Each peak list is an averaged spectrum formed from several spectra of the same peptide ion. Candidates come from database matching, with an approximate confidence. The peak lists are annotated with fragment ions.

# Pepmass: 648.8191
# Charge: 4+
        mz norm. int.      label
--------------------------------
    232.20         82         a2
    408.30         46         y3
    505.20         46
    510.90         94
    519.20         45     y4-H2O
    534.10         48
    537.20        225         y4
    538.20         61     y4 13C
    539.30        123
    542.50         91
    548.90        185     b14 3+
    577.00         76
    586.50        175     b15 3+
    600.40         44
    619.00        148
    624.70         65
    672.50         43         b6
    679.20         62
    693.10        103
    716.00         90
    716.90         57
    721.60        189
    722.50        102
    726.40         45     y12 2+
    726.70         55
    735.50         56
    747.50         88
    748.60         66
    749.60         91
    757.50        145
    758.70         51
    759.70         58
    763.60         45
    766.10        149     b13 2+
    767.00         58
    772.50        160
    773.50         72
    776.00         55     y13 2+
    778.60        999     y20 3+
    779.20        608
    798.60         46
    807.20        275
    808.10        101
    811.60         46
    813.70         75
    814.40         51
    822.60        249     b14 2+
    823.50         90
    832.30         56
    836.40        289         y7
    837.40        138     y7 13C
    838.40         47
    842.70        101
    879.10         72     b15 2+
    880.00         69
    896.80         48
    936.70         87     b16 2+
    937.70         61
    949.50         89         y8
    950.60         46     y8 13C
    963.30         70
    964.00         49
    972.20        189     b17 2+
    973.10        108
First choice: C[Carbamidomethyl]VGIQNEQLVHHDIIDAIENM[Oxidation]K - confident
Modifications: carbamidomethylation on C1 and oxidation on M21 | Matched intensity: 44% | Source protein: ATP-dependent 6-phosphofructokinase isozyme 1 (pfkA, P0A796) | Position in protein: 284-305

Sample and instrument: Sample origin: Escherichia coli. The fragments were produced by CID. Fragments were measured at unit resolution, so match them within 0.5 m/z.